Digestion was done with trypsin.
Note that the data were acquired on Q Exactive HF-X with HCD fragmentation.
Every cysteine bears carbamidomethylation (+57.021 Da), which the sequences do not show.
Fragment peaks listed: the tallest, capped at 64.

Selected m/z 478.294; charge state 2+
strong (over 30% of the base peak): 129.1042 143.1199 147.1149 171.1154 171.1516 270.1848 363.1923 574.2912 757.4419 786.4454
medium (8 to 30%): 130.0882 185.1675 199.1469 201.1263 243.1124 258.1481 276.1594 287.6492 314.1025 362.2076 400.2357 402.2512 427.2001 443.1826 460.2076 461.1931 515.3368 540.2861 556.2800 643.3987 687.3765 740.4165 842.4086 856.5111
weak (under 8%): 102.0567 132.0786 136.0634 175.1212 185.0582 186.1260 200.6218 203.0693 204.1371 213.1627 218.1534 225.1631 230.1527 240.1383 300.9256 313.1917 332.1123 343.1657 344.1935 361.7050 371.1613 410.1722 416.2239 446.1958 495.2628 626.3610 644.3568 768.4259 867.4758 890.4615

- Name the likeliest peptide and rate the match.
  VVNQINRI, probable, 90%; alternatively VVNQLNRI, outside chance, 10%
The I/L forms fit the peaks equally well.

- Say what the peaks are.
  171.1516 = a2, 199.1469 = b2, 313.1917 = b3, 402.2512 = y3, 515.3368 = y4, 643.3987 = y5, 740.4165 = y6-NH3, 757.4419 = y6, 856.5111 = y7

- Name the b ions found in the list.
  b2 and b3.

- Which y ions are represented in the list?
  y3, y4, y5, y6 and y7.

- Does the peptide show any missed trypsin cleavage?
  Uncut after R7; total 1.